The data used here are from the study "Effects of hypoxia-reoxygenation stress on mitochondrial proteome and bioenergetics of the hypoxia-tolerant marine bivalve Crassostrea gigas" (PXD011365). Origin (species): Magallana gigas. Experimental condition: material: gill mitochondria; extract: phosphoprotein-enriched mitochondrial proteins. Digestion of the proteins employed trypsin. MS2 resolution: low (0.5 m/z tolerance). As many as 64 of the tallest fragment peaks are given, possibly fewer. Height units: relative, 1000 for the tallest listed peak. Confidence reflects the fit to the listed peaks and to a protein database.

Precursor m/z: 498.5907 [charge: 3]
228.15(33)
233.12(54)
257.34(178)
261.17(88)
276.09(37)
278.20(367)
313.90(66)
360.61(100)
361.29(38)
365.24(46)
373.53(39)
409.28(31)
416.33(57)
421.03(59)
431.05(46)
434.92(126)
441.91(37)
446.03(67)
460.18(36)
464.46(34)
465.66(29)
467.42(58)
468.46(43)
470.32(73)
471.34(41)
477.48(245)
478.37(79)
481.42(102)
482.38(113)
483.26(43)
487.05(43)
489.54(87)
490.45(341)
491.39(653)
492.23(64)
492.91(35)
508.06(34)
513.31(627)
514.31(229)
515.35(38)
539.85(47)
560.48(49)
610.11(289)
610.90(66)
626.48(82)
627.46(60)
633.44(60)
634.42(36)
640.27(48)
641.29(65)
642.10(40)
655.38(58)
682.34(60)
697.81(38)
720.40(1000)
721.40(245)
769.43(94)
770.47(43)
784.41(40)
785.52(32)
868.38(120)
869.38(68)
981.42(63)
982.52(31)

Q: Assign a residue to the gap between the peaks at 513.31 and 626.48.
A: The gap is 113.17, which matches leucine or isoleucine (L/I), residue mass 113.08.

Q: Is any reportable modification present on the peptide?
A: Yes, this peptide carries carbamidomethylation on C2.

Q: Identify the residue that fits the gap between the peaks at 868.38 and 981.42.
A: The match is leucine or isoleucine (L/I): gap 113.04, residue mass 113.08.

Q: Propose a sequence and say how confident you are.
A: DC(cam)VHWGLLPPATK
Assignment confidence: very high

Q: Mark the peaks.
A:
ion	m/z
y5²⁺	257.34
b2	276.09
y6²⁺	313.90
y4	416.33
b7²⁺	434.92
b8-H2O²⁺	482.38
b8²⁺	491.39
y5	513.31
y5 13C	514.31
b9²⁺	539.85
y10²⁺	560.48
y11²⁺	610.11
y6	626.48
b7	868.38
b7 13C	869.38
b8	981.42

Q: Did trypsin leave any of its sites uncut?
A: Missed cleavages: none.

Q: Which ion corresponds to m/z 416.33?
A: m/z 416.33, ion y4, the last 4 residues (PATK), charge 1+.

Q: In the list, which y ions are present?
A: y4, y5, y6, y10 and y11.

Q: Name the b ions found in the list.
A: b2, b7, b8 and b9.